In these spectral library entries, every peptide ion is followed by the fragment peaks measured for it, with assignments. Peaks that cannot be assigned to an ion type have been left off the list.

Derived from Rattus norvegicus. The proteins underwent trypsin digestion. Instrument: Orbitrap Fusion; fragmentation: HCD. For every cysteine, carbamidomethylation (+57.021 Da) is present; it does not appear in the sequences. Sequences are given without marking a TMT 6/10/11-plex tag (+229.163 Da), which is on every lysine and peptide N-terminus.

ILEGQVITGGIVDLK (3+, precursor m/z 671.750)
186.09,84[int(GQ)] 197.13,118[int(IT-H2O)] 215.14,89[int(IT)]
216.10,110[int(TGG)] 230.17,750[tag ion] 343.25,178[b1]
376.28,543[y1] 456.34,167[b2] 489.36,597[y2]
557.38,66[a3] 585.38,296[b3] 604.39,405[y3]
642.40,164[b4] 703.46,382[y4] 742.47,229[a5]
770.46,1000[b5] 841.53,89[a6] 869.53,635[b6]
873.56,66[y6] 930.58,92[y7] 982.61,143[b7]
1031.63,107[y8] 1197.71,92[b10]
ID confidence: near certain

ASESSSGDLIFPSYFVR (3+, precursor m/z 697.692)
120.08,280[F immonium] 136.08,87[Y immonium] 158.09,48[y1-NH3]
175.12,171[y1] 185.09,62[int(PS)] 230.17,745[tag ion]
260.09,53[int(SGD)] 273.21,113[a1] 301.21,236[b1]
330.14,73[int(PSY-H2O)] 348.16,92[int(PSY)] 360.24,286[a2]
370.23,110[b2-H2O] 388.24,1000[b2] 421.26,50[y3]
495.22,70[int(FPSY)] 517.28,146[b3] 584.32,66[y4]
586.30,46[b4-H2O] 604.31,153[b4] 671.35,143[y5]
673.34,86[b5-H2O] 691.35,137[b5] 750.39,49[y6-H2O]
768.40,397[y6] 835.40,46[b7] 898.45,48[y7-NH3]
915.47,354[y7] 932.41,51[b8-H2O] 950.43,999[b8]
1028.56,118[y8] 1063.51,167[b9]
ID confidence: near certain

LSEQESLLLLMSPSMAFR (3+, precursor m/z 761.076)
120.08,493[F immonium] 175.12,231[y1] 185.09,130[int(SP)]
199.18,119[int(LL-CO)] 227.18,118[int(LL)] 230.17,1000[tag ion]
298.12,105[int(MSP-H2O)] 305.16,150[y2-NH3] 315.26,95[a1]
316.13,102[int(MSP)] 343.25,451[b1] 393.22,89[y3]
430.29,192[b2] 559.33,455[b3] 659.39,86[a4]
687.39,393[b4] 691.32,98[y6-NH3] 708.35,558[y6]
795.38,571[y7] 816.43,451[b5] 875.47,125[a6]
885.45,753[b6-H2O] 903.46,991[b6] 926.42,534[y8]
988.55,169[a7] 998.54,202[b7-H2O] 1016.55,746[b7]
1039.51,331[y9] 1129.63,422[b8] 1152.59,179[y10]
ID confidence: near certain

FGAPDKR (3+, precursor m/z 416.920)
120.08,157[F immonium] 158.09,85[y1-NH3] 175.12,274[y1]
213.09,31[int(PD)] 230.17,833[tag ion] 258.18,40[y2-NH3^2+]
266.69,1000[y2^2+] 349.24,90[a1] 364.22,48[y4-NH3^2+]
377.24,139[b1] 406.27,36[a2] 411.24,48[prec-NH3^3+]
434.26,376[b2] 436.76,46[y6^2+] 477.30,237[a3]
505.30,296[b3] 515.35,57[y2-NH3] 532.38,62[y2]
630.38,38[y3-NH3] 717.38,222[b5] 727.43,51[y4-NH3]
744.46,26[y4] 872.51,25[y6]
ID confidence: very likely

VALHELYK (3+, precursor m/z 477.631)
136.08,57[Y immonium] 230.17,205[tag ion] 239.11,19[int(HE-CO)]
249.10,26[int(HE-H2O)] 267.11,30[int(HE)] 301.24,58[a1]
325.71,230[b4^2+] 329.24,188[b1] 362.18,18[int(LHE-H2O)]
372.28,51[a2] 376.28,249[y1] 380.19,11[int(LHE)]
390.23,136[b5^2+] 400.28,672[b2] 446.78,15[b6^2+]
485.37,140[a3] 513.36,1000[b3] 539.34,372[y2]
622.42,35[a4] 650.42,64[b4] 652.42,196[y3]
763.46,35[y4-H2O] 779.46,20[b5] 781.47,113[y4]
ID confidence: near certain

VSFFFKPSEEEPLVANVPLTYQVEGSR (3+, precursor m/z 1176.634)
120.08,68[F immonium] 175.12,94[y1] 230.17,1000[tag ion]
294.18,55[int(PLT-H2O)] 301.24,199[a1] 312.19,95[int(PLT)]
319.17,120[y3] 329.24,244[b1] 393.18,43[int(TYQ)]
416.27,92[b2] 492.25,58[int(TYQV)] 495.29,50[int(PLVAN)]
535.34,105[a3] 545.33,64[b3-H2O] 563.34,63[b3]
603.31,55[int(PLTYQ)] 607.87,187[b6^2+] 682.41,57[a4]
710.41,150[b4] 764.44,55[b9^2+] 828.96,126[b10^2+]
857.48,57[b5] 893.48,139[b11^2+] 942.00,81[b12^2+]
998.55,63[b13^2+] 1149.59,274[y10]
ID confidence: near certain